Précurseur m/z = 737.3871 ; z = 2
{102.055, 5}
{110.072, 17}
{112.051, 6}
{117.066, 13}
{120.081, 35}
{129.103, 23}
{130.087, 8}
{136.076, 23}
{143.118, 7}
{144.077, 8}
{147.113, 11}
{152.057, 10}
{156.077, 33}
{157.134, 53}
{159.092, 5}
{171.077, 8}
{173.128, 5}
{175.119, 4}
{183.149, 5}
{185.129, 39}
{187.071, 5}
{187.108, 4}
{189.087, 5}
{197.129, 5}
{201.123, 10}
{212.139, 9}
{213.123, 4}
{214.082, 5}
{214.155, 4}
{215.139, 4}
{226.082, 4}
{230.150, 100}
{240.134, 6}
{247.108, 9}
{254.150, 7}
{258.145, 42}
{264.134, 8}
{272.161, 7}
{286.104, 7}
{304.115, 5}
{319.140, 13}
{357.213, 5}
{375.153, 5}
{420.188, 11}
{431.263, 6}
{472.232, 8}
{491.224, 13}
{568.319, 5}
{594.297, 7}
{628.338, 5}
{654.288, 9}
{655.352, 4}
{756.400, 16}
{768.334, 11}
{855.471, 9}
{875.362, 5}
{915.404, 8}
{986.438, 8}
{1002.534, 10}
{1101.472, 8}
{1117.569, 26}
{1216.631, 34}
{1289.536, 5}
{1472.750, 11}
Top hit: (cam)-SIVDFVTSHGNIK
Estimated confidence: possible, 50%
Could also be: other - possible, 50%
What each peak is: [(110.072, "H immonium"), (117.066, "a(1)"), (120.081, "F immonium"), (129.103, "y(1)-H2O"), (130.087, "y(1)-NH3"), (147.113, "y(1)"), (171.077, "internal TS-H2O"), (173.128, "internal VT-CO"), (189.087, "internal TS"), (201.123, "internal VT"), (230.150, "a(2)"), (240.134, "b(2)-H2O"), (258.145, "b(2)"), (357.213, "b(3)"), (431.263, "y(4)"), (568.319, "y(5)"), (655.352, "y(6)"), (756.400, "y(7)"), (855.471, "y(8)"), (1002.534, "y(9)"), (1117.569, "y(10)"), (1216.631, "y(11)")]

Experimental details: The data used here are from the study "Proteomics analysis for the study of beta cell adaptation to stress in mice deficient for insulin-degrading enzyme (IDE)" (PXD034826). Taxon: Mus musculus. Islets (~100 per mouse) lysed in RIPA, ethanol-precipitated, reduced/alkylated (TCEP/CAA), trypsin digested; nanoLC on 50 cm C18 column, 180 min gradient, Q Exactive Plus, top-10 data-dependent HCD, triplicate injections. Sample details: strain: NOD; material: pancreatic islets. The digesting enzyme was trypsin. Where isotope peaks gave a fragment's charge, it was converted to its singly charged m/z.